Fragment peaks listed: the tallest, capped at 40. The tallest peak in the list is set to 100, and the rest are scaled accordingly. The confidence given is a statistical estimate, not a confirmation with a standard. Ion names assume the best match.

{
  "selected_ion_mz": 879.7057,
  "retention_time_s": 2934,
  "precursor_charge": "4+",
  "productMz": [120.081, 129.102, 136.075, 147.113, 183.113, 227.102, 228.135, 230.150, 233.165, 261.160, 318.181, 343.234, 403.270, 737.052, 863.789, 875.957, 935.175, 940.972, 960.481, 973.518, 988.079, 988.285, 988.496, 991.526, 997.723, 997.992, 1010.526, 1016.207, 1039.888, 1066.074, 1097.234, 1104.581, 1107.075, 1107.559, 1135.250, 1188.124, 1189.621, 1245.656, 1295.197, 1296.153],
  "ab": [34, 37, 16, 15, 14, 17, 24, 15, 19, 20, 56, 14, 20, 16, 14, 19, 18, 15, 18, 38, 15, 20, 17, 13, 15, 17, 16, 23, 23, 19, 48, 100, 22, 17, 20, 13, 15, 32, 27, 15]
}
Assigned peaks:
ion	m/z
y1-H2O	129.102
b2	228.135
y1	147.113
Likeliest peptide: LNGDAQDTIVDMLENCERIQKDKLMTPALLK (confidence 60%)

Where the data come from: The sample was prepared from Akkermansia muciniphila ATCC BAA-835. The sample: strain: MucT (ATCC BAA-835); material: cells; medium: basal medium; treatment: vehicle control; time: 12 h. Enzyme used for proteolysis: trypsin. Acquisition details: instrument Orbitrap Exploris 480, fragmentation HCD.